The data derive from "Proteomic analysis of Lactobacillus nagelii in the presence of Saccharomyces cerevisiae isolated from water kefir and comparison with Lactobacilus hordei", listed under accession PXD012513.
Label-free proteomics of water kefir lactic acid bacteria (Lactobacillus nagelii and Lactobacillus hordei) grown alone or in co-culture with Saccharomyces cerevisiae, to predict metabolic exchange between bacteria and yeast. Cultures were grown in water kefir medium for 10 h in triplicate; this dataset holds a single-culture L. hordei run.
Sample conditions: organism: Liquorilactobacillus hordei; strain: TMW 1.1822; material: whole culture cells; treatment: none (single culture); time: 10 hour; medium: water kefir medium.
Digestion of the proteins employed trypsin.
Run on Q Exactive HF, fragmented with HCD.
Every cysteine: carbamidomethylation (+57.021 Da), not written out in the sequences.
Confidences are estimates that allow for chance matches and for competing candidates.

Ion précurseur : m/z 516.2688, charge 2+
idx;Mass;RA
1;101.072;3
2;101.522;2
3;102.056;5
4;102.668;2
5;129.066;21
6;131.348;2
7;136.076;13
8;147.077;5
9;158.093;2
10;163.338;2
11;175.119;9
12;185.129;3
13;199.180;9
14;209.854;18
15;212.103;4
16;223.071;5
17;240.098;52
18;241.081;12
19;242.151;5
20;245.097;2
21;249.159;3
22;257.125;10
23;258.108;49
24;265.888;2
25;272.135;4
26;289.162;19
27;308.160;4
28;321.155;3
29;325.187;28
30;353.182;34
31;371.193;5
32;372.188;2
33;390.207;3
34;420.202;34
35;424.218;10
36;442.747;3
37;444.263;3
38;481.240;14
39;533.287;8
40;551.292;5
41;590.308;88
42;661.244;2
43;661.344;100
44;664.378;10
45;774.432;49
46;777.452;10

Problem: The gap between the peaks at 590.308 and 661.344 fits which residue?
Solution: Delta = 71.036; match: alanine (A) (residue mass 71.037).

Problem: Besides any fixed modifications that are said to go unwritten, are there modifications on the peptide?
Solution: The answer is no.

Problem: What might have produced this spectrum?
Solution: EQIAGLMGGR, near certain

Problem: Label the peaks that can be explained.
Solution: 101.072 = imm Q | 102.056 = a1 | 129.066 = AG internal | 158.093 = y1-NH3 | 175.119 = y1 | 185.129 = IA internal | 240.098 = b2-H2O | 241.081 = b2-NH3 | 242.151 = QI internal | 258.108 = b2 | 272.135 = y3-NH3 | 289.162 = y3 | 353.182 = b3-H2O | 371.193 = b3 | 420.202 = y4 | 424.218 = b4-H2O | 481.240 = b5-H2O | 533.287 = y5 | 590.308 = y6 | 661.344 = y7 | 774.432 = y8